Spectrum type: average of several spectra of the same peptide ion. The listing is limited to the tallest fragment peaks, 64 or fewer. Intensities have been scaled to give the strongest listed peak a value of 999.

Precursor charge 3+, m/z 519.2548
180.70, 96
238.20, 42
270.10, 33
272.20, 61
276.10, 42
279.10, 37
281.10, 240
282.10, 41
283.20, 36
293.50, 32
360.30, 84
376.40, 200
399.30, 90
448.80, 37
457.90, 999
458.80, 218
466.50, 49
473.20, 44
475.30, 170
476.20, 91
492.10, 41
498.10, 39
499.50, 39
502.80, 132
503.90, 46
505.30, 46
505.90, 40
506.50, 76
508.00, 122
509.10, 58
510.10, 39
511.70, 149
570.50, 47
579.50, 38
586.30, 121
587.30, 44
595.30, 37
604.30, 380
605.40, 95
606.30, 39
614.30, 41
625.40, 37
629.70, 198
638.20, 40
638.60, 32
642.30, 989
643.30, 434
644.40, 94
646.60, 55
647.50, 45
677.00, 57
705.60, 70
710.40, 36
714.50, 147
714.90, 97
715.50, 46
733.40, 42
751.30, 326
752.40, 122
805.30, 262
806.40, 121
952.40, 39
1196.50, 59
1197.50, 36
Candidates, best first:
1. RIEQDYFEDRGK [99%]
Formula: C67H102N20O23
Theoretical neutral mass: 1554.7427 Da
Bond coverage: 9 of 11
Order not shown by the fragments: R1-I2, Q4-D5
Assignments: 180.70 -> y3 2+, 238.20 -> y4 2+, 270.10 -> b2, 360.30 -> y3, 376.40 -> y6 2+, 399.30 -> b3, 457.90 -> y7 2+, 475.30 -> y4, 579.50 -> y9 2+, 586.30 -> y5-H2O, 604.30 -> y5, 605.40 -> y5 13C, 642.30 -> b5, 643.30 -> b5 13C, 677.00 -> b10 2+, 705.60 -> b11 2+, 733.40 -> y6-H2O, 751.30 -> y6, 752.40 -> y6 13C, 805.30 -> b6, 806.40 -> b6 13C, 952.40 -> b7, 1196.50 -> b9, 1197.50 -> b9 13C

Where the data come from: Taxon: Rattus norvegicus. MS/MS fragmentation: CID. Fragment tolerance: 0.5 m/z.